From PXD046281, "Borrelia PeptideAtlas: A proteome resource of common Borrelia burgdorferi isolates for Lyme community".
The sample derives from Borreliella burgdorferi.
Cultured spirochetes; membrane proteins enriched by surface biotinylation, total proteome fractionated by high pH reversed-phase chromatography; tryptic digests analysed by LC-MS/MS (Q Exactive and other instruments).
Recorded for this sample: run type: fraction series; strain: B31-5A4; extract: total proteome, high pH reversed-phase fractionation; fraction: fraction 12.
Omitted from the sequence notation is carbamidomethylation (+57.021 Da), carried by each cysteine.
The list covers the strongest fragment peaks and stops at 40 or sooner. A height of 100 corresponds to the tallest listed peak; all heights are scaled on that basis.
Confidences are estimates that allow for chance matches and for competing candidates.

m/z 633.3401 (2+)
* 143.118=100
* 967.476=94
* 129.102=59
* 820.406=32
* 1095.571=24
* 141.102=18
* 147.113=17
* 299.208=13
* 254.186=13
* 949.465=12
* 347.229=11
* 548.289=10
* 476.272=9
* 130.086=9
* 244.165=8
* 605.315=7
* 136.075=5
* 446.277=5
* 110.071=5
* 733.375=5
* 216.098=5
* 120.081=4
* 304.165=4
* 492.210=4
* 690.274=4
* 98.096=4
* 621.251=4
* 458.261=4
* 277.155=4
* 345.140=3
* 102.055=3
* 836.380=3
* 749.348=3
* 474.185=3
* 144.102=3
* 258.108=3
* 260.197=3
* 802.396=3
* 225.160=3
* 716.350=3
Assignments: none
First choice: none found
Observed mass: 1264.666 Da